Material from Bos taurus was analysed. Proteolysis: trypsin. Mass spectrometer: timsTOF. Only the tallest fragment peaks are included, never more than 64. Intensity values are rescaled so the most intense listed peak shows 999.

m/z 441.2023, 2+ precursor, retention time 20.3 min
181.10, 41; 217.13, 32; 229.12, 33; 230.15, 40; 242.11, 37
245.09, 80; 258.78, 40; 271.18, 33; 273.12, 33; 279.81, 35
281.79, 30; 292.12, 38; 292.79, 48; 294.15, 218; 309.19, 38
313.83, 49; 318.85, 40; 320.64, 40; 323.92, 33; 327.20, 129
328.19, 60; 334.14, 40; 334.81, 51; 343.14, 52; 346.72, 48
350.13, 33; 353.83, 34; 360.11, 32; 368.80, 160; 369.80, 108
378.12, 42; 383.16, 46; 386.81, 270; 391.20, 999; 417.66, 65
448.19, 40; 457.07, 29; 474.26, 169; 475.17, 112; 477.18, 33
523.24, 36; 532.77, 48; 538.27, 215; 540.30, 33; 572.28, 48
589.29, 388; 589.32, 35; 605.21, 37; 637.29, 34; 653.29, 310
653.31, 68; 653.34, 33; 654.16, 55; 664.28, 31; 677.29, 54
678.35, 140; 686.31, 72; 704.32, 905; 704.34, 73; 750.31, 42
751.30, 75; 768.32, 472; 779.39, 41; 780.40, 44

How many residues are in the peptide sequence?
Residues: 7.

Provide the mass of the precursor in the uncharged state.
Taking the proton mass 1.00728 off the m/z and then multiplying by 2 gives 880.390 Da.

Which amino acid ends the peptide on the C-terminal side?
K, that is, lysine.

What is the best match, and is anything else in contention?
LDDFPM[Oxidation]K
Certainty: confident, 99%

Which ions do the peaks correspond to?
{"294.15": "y2", "391.20": "y3", "538.27": "y4", "653.29": "y5", "768.32": "y6", "229.12": "b2", "230.15": "y2-64", "327.20": "y3-64", "474.26": "y4-64", "589.29": "y5-64", "704.32": "y6-64", "750.31": "y6-18", "751.30": "y6-17", "378.12": "internal-DDF"}